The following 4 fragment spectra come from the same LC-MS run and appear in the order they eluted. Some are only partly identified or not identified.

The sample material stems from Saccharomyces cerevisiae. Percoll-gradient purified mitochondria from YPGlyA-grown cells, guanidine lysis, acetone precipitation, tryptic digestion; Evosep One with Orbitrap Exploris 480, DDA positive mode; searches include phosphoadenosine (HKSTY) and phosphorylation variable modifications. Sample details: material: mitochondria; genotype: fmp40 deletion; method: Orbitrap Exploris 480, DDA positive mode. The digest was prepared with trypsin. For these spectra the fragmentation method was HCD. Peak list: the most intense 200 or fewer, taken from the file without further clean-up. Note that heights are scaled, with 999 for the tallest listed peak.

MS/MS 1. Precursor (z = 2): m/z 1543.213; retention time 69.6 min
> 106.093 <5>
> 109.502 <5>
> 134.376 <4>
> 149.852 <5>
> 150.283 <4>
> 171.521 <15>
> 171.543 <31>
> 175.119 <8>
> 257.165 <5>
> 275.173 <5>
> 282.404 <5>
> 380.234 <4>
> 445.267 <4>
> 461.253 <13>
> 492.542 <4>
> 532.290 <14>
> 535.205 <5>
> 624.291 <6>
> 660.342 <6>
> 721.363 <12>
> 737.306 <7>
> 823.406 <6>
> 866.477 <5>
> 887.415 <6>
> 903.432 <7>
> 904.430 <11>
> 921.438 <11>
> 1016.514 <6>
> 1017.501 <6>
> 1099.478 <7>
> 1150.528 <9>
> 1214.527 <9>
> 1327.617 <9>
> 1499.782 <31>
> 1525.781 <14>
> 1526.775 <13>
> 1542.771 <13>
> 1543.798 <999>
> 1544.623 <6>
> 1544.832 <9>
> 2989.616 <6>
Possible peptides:
- LATTGTDNFLSTSNATYIDEM[Oxidation]YQAWQK, probability 90%
Peak labels:
  275.173 y2
  461.253 y3
  532.290 y4
  660.342 y5
  823.406 y6
  1099.478 y8
  1214.527 y9
  1327.617 y10
  921.438 b9
  1150.528 y9-CH4SO
  903.432 b9-H2O
  1016.514 b10-H2O
  1017.501 b10-NH3

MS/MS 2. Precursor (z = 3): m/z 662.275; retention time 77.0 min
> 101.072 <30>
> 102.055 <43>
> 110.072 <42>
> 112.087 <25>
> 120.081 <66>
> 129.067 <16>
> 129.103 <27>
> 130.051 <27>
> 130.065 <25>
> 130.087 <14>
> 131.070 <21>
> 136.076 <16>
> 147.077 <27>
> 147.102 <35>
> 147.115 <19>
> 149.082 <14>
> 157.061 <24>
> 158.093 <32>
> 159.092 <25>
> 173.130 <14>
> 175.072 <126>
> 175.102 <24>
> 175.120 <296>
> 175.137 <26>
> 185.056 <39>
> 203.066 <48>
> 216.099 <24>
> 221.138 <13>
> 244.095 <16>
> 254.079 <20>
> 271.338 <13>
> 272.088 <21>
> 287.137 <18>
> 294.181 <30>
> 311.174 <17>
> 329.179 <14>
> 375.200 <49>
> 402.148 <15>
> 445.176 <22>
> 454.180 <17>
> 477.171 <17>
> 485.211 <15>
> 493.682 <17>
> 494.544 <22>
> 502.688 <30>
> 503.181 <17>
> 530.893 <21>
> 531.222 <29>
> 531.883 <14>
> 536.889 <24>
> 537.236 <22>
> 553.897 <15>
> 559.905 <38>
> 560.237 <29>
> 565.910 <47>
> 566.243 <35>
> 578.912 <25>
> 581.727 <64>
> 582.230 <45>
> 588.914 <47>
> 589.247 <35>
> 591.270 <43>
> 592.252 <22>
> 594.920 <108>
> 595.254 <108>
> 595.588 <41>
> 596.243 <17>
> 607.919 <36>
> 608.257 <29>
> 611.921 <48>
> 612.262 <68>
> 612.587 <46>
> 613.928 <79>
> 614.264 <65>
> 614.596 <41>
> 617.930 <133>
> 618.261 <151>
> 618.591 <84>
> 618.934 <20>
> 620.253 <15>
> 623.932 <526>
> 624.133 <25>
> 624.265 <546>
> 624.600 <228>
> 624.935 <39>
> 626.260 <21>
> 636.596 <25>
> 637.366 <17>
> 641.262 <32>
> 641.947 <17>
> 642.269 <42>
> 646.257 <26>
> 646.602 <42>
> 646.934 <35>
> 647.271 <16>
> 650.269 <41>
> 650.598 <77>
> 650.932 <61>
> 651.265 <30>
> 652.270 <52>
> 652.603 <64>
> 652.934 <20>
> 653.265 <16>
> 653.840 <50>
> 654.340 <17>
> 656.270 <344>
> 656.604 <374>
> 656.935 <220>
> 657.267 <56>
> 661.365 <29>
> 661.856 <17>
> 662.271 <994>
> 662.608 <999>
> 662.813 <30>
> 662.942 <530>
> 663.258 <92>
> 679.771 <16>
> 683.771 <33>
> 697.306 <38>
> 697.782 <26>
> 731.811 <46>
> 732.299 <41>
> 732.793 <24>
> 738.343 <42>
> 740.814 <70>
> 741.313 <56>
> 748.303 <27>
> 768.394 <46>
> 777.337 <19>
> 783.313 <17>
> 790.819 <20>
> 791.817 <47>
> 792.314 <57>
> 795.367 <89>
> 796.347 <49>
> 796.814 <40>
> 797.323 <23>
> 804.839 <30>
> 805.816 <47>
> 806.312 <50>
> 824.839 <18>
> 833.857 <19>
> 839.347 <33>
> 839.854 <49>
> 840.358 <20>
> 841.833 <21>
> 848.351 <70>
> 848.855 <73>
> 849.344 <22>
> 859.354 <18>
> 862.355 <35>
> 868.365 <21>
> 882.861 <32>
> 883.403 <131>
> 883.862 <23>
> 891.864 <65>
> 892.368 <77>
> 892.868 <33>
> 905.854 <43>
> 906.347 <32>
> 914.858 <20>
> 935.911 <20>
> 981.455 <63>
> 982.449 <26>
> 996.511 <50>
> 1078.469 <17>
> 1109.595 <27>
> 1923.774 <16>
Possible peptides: none found

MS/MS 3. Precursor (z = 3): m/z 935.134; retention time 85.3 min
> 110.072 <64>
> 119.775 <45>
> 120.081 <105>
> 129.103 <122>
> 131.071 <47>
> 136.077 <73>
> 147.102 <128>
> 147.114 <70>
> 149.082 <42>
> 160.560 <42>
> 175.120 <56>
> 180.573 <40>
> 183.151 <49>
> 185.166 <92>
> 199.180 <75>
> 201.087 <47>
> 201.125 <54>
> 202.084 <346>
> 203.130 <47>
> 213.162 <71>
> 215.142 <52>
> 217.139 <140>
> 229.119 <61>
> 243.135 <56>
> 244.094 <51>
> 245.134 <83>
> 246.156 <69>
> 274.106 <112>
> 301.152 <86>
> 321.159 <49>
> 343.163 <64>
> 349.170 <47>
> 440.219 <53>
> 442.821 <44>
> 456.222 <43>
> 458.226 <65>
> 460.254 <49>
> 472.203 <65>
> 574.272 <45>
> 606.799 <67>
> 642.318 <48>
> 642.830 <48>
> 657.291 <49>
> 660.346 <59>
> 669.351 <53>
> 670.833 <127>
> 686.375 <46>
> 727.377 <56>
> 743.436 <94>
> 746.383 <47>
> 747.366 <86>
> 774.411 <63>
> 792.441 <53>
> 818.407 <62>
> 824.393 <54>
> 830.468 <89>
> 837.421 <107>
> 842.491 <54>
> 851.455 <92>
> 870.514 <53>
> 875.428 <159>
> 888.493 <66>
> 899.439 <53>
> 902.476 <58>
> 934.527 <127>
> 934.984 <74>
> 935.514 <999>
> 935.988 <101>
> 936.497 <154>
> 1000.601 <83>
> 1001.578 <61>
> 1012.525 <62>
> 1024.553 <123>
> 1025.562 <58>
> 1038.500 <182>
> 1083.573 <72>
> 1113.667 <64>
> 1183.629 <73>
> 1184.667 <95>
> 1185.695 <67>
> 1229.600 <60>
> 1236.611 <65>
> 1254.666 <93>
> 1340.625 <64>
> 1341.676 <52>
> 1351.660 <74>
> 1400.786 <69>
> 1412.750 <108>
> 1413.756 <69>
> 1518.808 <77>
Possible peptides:
- SNVENDLEVN[Deamidated]GLFYAIGHSPATDIVK, probability 85%
- another sequence or form, probability 15%
Peak labels:
  147.114 y1
  743.436 y7
  830.468 y8
  1024.553 y10
  686.375 y13(2+)
  1518.808 y14
  902.476 y17(2+)
  202.084 b2
  301.152 b3
  129.103 y1-H2O
  343.163 internal-NVE
  110.072 imm(H)
  120.081 imm(F)
  136.077 imm(Y)
  1025.562 y10 isotope

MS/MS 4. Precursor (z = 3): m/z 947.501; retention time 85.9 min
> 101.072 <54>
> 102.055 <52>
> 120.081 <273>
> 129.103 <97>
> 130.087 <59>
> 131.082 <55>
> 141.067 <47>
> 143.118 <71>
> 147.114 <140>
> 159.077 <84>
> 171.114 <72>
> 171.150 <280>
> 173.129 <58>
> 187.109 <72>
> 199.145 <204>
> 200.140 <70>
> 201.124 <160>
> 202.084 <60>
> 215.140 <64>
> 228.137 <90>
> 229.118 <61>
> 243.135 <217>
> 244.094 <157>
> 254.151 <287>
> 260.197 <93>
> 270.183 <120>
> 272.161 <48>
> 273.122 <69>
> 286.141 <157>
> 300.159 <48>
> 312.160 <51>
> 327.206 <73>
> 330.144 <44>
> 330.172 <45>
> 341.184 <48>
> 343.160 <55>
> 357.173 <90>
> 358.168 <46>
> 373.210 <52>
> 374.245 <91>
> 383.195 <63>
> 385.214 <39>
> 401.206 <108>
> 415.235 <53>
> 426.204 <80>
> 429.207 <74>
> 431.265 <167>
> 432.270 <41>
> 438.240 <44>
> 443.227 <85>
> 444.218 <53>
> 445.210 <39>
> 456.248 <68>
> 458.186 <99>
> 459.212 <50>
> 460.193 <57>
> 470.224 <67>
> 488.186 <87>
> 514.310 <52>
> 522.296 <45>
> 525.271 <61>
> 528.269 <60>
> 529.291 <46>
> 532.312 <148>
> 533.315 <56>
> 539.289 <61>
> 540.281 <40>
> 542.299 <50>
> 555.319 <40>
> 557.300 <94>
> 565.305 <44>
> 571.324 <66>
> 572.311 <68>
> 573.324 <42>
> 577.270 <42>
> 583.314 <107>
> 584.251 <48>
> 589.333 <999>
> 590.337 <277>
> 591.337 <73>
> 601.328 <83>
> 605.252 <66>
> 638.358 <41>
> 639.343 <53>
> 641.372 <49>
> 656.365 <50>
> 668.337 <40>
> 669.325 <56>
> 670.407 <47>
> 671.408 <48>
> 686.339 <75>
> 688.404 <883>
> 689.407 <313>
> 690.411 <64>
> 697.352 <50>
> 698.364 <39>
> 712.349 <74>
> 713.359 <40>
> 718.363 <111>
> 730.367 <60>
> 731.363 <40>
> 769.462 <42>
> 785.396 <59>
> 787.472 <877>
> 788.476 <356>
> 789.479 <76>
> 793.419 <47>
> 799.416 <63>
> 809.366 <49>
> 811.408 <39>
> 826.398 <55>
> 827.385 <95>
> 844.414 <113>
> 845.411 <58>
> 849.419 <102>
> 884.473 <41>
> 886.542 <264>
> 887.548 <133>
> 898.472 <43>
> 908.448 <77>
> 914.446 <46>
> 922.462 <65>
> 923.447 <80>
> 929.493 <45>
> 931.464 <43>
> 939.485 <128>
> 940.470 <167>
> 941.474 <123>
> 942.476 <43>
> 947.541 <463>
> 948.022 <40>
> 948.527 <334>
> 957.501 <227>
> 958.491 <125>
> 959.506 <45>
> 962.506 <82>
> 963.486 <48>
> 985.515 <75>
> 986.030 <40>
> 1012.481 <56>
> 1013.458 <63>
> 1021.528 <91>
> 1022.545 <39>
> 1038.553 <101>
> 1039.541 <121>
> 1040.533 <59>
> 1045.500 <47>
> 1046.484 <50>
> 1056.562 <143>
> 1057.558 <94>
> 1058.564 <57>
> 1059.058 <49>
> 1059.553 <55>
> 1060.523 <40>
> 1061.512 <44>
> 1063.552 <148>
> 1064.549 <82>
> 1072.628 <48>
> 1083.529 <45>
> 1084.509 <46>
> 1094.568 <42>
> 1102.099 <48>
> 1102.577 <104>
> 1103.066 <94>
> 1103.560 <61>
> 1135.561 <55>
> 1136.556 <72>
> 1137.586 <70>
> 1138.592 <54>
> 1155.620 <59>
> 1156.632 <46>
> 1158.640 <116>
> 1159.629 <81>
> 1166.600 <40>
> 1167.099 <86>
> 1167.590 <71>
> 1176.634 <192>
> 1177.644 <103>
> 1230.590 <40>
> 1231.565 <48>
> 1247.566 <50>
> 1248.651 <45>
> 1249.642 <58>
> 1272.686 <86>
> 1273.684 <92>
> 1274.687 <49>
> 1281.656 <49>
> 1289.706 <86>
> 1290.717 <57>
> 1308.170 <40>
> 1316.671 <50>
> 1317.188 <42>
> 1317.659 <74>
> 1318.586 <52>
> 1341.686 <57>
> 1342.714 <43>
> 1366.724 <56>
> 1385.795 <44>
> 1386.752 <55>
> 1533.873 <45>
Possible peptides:
- VVAVFDLGGGTFDISILDIDN[Deamidated]GVFEVK, probability 80%
- another sequence or form, probability 20%
Peak labels:
  147.114 y1
  522.296 y4
  793.419 y7
  908.448 y8
  1021.528 y9
  1136.556 y10
  1249.642 y11
  199.145 b2
  270.183 b3
  129.103 y1-H2O
  130.087 y1-NH3
  171.150 a2
  102.055 imm(E)
  120.081 imm(F)